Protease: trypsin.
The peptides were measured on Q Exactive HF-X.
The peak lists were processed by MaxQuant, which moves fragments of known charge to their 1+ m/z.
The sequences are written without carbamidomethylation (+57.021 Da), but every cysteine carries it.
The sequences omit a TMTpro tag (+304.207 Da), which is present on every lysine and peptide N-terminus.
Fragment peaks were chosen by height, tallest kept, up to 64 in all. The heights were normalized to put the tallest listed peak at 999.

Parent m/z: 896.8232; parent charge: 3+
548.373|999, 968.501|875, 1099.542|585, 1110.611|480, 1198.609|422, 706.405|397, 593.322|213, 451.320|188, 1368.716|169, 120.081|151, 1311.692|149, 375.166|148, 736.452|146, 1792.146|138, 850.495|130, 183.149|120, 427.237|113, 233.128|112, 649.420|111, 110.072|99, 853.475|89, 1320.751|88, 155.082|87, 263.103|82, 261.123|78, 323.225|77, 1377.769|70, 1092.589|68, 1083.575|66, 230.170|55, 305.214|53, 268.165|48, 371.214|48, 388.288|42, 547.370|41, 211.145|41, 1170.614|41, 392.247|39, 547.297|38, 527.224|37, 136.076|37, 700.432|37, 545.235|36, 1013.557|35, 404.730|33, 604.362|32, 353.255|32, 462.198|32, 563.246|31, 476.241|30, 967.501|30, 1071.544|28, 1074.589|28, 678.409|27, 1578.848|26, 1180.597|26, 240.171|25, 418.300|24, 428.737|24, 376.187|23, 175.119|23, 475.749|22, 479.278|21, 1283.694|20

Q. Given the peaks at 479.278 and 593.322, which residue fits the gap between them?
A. The spacing of 114.044 matches asparagine (N), whose residue mass is 114.043.

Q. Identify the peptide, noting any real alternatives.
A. SSNLFDMVLGPLPYNSTPK
Posterior probability: 0.99

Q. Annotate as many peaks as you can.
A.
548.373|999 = y2+, 968.501|875 = b6+, 1099.542|585 = b7+, 1110.611|480 = y7+, 1198.609|422 = b8+, 706.405|397 = b4+, 593.322|213 = b3+, 451.320|188 = y1+, 1368.716|169 = b10+, 120.081|151 = imm F, 1311.692|149 = b9+, 375.166|148 = PYN internal, 736.452|146 = y4+, 1792.146|138 = ?, 850.495|130 = y5+, 183.149|120 = PL-CO internal, 427.237|113 = ?, 233.128|112 = PY-CO internal, 649.420|111 = y3+, 110.072|99 = ?, 853.475|89 = b5+, 1320.751|88 = y9+, 155.082|87 = GP internal, 263.103|82 = FD internal, 261.123|78 = PY internal, 323.225|77 = ?, 1377.769|70 = y10+, 1092.589|68 = ?, 1083.575|66 = ?, 230.170|55 = ?, 305.214|53 = cleaved tag, 268.165|48 = LGP internal, 371.214|48 = ?, 388.288|42 = ?, 547.370|41 = ?, 211.145|41 = PL internal, 1170.614|41 = a8+, 392.247|39 = b1+, 547.297|38 = y7-NH3++, 527.224|37 = ?, 136.076|37 = imm Y, 700.432|37 = ?, 545.235|36 = ?, 1013.557|35 = y6+, 404.730|33 = ?, 604.362|32 = ?, 353.255|32 = ?, 462.198|32 = PYNS internal, 563.246|31 = PYNST internal, 476.241|30 = ?, 967.501|30 = ?, 1071.544|28 = a7+, 1074.589|28 = ?, 678.409|27 = a4+, 1578.848|26 = b12+, 1180.597|26 = b8-H2O+, 240.171|25 = ?, 418.300|24 = ?, 428.737|24 = ?, 376.187|23 = LFD internal, 175.119|23 = ?, 475.749|22 = ?, 479.278|21 = b2+, 1283.694|20 = a9+

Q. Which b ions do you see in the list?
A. b1, b2, b3, b4, b5, b6, b7, b8, b9, b10 and b12.